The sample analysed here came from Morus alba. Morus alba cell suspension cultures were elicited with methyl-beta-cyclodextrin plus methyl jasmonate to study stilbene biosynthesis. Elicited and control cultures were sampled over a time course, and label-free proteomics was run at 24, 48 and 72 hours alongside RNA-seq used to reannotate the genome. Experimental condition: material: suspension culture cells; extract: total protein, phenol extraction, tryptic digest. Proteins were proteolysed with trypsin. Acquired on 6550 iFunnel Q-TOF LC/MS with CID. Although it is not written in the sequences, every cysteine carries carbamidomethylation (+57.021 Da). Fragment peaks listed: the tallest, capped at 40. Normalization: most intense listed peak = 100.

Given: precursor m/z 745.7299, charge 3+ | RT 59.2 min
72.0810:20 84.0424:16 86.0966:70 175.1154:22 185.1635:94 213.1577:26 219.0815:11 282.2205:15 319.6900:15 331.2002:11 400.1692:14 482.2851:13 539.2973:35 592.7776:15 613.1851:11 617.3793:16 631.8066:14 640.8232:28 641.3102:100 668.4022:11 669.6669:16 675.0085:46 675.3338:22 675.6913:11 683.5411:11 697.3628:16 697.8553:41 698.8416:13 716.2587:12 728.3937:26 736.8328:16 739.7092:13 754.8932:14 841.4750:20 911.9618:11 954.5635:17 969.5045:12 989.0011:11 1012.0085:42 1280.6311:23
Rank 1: LVSNSQVILPNSEN[+0.9840]TVGGHLR (0.50); or LVSNSQVILPN[+0.9840]SENTVGGHLR (0.30)
Measured neutral mass: 2234.168 Da
Identified fragments (top candidate):
imm V	72.0810
imm L/I	86.0966
a2	185.1635
b2	213.1577
y6^2	319.6900
y4	482.2851
y5	539.2973
y11^2	592.7776
y12^2	641.3102
y19^3	675.0085
y13^2	697.8553
b7	728.3937
b8	841.4750
b9	954.5635
y19^2	1012.0085